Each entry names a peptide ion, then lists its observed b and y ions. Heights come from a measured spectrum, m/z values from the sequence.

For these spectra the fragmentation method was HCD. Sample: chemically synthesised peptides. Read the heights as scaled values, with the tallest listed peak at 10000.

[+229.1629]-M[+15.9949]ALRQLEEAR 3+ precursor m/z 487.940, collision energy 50
m_z=175.119 RelativeIntensity=9399 label=y1
m_z=246.156 RelativeIntensity=10000 label=y2
m_z=359.218 RelativeIntensity=100 label=b4++
m_z=375.199 RelativeIntensity=2600 label=y3
m_z=377.206 RelativeIntensity=1000 label=b1
m_z=448.243 RelativeIntensity=700 label=b2
m_z=451.246 RelativeIntensity=100 label=y7++
m_z=504.241 RelativeIntensity=2500 label=y4
m_z=507.788 RelativeIntensity=200 label=y8++
m_z=543.307 RelativeIntensity=900 label=y9++
m_z=561.327 RelativeIntensity=200 label=b3
m_z=617.325 RelativeIntensity=2500 label=y5
m_z=745.384 RelativeIntensity=2000 label=y6
m_z=1085.606 RelativeIntensity=100 label=y9

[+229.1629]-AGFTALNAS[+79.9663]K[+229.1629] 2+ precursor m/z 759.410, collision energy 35
m_z=301.207 RelativeIntensity=2800 label=b1
m_z=358.229 RelativeIntensity=2400 label=b2
m_z=376.276 RelativeIntensity=10000 label=y1
m_z=505.297 RelativeIntensity=3301 label=b3
m_z=606.345 RelativeIntensity=3000 label=b4
m_z=677.382 RelativeIntensity=4700 label=b5
m_z=790.466 RelativeIntensity=3201 label=b6
m_z=904.509 RelativeIntensity=2400 label=b7
m_z=975.546 RelativeIntensity=1100 label=b8

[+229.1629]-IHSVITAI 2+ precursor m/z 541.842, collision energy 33
m_z=132.102 RelativeIntensity=1569 label=y1
m_z=203.139 RelativeIntensity=2942 label=y2
m_z=304.187 RelativeIntensity=1177 label=y3
m_z=333.710 RelativeIntensity=10000 label=b4++
m_z=343.254 RelativeIntensity=784 label=b1
m_z=390.252 RelativeIntensity=4902 label=b5++
m_z=440.776 RelativeIntensity=2942 label=b6++
m_z=476.295 RelativeIntensity=2744 label=b7++
m_z=480.313 RelativeIntensity=1960 label=b2
m_z=567.345 RelativeIntensity=3726 label=b3
m_z=666.414 RelativeIntensity=7451 label=b4
m_z=779.498 RelativeIntensity=4314 label=b5
m_z=880.545 RelativeIntensity=980 label=b6
m_z=951.582 RelativeIntensity=196 label=b7

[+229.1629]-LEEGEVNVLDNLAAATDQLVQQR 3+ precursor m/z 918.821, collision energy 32
m_z=175.119 RelativeIntensity=1379 label=y1
m_z=303.178 RelativeIntensity=1896 label=y2
m_z=343.254 RelativeIntensity=345 label=b1
m_z=431.236 RelativeIntensity=6035 label=y3
m_z=443.740 RelativeIntensity=2414 label=y7++
m_z=472.297 RelativeIntensity=517 label=b2
m_z=530.305 RelativeIntensity=3274 label=y4
m_z=601.339 RelativeIntensity=862 label=b3
m_z=643.389 RelativeIntensity=1723 label=y5
m_z=658.361 RelativeIntensity=517 label=b4
m_z=771.447 RelativeIntensity=3447 label=y6
m_z=787.404 RelativeIntensity=5345 label=b5
m_z=886.474 RelativeIntensity=8965 label=y7
m_z=987.522 RelativeIntensity=7066 label=y8
m_z=1000.515 RelativeIntensity=8788 label=b7
m_z=1058.559 RelativeIntensity=8102 label=y9
m_z=1099.583 RelativeIntensity=7929 label=b8
m_z=1129.596 RelativeIntensity=9823 label=y10
m_z=1200.633 RelativeIntensity=10000 label=y11
m_z=1212.667 RelativeIntensity=2586 label=b9
m_z=1313.717 RelativeIntensity=862 label=y12
m_z=1327.694 RelativeIntensity=1896 label=b10
m_z=1427.760 RelativeIntensity=690 label=y13
m_z=1441.737 RelativeIntensity=1723 label=b11
m_z=1542.787 RelativeIntensity=862 label=y14
m_z=1554.821 RelativeIntensity=862 label=b12
m_z=1625.858 RelativeIntensity=690 label=b13
m_z=1655.871 RelativeIntensity=345 label=y15
m_z=1696.896 RelativeIntensity=345 label=b14

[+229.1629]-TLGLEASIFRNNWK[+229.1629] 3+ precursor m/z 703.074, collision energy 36
m_z=331.218 RelativeIntensity=7002 label=b1
m_z=376.276 RelativeIntensity=10000 label=y1
m_z=444.302 RelativeIntensity=3667 label=b2
m_z=473.775 RelativeIntensity=667 label=y5++
m_z=501.323 RelativeIntensity=3333 label=b3
m_z=547.309 RelativeIntensity=1000 label=y6++
m_z=562.355 RelativeIntensity=4666 label=y2
m_z=614.407 RelativeIntensity=4333 label=b4
m_z=647.367 RelativeIntensity=1000 label=y8++
m_z=659.390 RelativeIntensity=3000 label=b10++
m_z=676.398 RelativeIntensity=3000 label=y3
m_z=682.885 RelativeIntensity=8667 label=y9++
m_z=743.450 RelativeIntensity=7998 label=b5
m_z=747.407 RelativeIntensity=2333 label=y10++
m_z=773.433 RelativeIntensity=3000 label=b12++
m_z=790.441 RelativeIntensity=5669 label=y4
m_z=803.949 RelativeIntensity=1333 label=y11++
m_z=814.487 RelativeIntensity=3000 label=b6
m_z=832.460 RelativeIntensity=8335 label=y12++
m_z=866.473 RelativeIntensity=1333 label=b13++
m_z=889.002 RelativeIntensity=6665 label=y13++
m_z=901.519 RelativeIntensity=7002 label=b7
m_z=1014.603 RelativeIntensity=2000 label=b8
m_z=1161.672 RelativeIntensity=1333 label=b9
m_z=1364.764 RelativeIntensity=1000 label=y9
m_z=1493.806 RelativeIntensity=667 label=y10

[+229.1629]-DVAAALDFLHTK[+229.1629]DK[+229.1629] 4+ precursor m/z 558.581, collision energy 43
m_z=345.197 RelativeIntensity=3501 label=b1
m_z=362.894 RelativeIntensity=2700 label=y5+++
m_z=376.276 RelativeIntensity=5698 label=y1
m_z=400.589 RelativeIntensity=200 label=y6+++
m_z=424.784 RelativeIntensity=3201 label=y3++
m_z=444.266 RelativeIntensity=4099 label=b2
m_z=449.611 RelativeIntensity=100 label=y7+++
m_z=475.308 RelativeIntensity=10000 label=y4++
m_z=487.954 RelativeIntensity=100 label=y8+++
m_z=491.303 RelativeIntensity=1600 label=y2
m_z=515.303 RelativeIntensity=7300 label=b3
m_z=543.837 RelativeIntensity=9702 label=y5++
m_z=549.327 RelativeIntensity=100 label=y10+++
m_z=586.340 RelativeIntensity=10000 label=b4
m_z=600.379 RelativeIntensity=2300 label=y6++
m_z=657.377 RelativeIntensity=7998 label=b5
m_z=673.913 RelativeIntensity=1300 label=y7++
m_z=731.427 RelativeIntensity=1200 label=y8++
m_z=770.461 RelativeIntensity=700 label=b6
m_z=787.969 RelativeIntensity=300 label=y9++
m_z=823.488 RelativeIntensity=100 label=y10++
m_z=848.561 RelativeIntensity=300 label=y3
m_z=885.488 RelativeIntensity=4900 label=b7
m_z=894.525 RelativeIntensity=100 label=y12++
m_z=949.608 RelativeIntensity=400 label=y4
m_z=1032.556 RelativeIntensity=800 label=b8
m_z=1086.667 RelativeIntensity=200 label=y5
m_z=1145.640 RelativeIntensity=100 label=b9

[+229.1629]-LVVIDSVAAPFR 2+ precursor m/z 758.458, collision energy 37
m_z=175.119 RelativeIntensity=2500 label=y1
m_z=322.187 RelativeIntensity=100 label=y2
m_z=343.254 RelativeIntensity=7500 label=b1
m_z=419.240 RelativeIntensity=1700 label=y3
m_z=442.323 RelativeIntensity=6401 label=b2
m_z=490.277 RelativeIntensity=1000 label=y4
m_z=541.391 RelativeIntensity=4600 label=b3
m_z=561.314 RelativeIntensity=1000 label=y5
m_z=654.475 RelativeIntensity=1700 label=b4
m_z=660.383 RelativeIntensity=600 label=y6
m_z=747.415 RelativeIntensity=10000 label=y7
m_z=769.502 RelativeIntensity=4900 label=b5
m_z=856.534 RelativeIntensity=2600 label=b6
m_z=862.442 RelativeIntensity=2200 label=y8
m_z=955.603 RelativeIntensity=1300 label=b7
m_z=975.526 RelativeIntensity=3201 label=y9
m_z=1026.640 RelativeIntensity=2600 label=b8
m_z=1074.594 RelativeIntensity=4900 label=y10
m_z=1097.677 RelativeIntensity=1700 label=b9
m_z=1173.663 RelativeIntensity=5698 label=y11